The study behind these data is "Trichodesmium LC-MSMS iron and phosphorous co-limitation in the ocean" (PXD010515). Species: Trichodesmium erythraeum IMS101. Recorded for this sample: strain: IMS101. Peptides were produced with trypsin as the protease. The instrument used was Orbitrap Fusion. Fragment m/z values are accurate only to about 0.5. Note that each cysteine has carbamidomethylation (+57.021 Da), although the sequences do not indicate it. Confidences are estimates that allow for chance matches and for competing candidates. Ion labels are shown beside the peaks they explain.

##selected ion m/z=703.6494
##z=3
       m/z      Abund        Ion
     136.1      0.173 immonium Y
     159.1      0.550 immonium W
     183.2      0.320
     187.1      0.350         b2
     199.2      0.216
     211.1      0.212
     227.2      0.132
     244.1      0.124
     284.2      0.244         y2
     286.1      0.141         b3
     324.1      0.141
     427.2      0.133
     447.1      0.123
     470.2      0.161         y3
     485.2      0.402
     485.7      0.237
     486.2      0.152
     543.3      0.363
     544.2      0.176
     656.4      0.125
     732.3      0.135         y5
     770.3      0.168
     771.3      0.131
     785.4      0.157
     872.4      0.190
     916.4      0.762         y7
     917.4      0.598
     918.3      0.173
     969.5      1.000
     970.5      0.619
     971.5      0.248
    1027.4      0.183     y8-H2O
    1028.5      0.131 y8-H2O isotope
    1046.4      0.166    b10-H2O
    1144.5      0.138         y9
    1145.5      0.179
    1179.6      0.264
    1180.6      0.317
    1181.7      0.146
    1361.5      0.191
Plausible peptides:
1. DAVGYGWSEVEPSFDWHK, high
Mods: none; Elemental formula: C98H129N23O30; Bond coverage: 7 of 17; Protein: Glutathione reductase (Tery_4747, Q10VM1); Position in protein: 65-82; Protein's organism: Trichodesmium erythraeum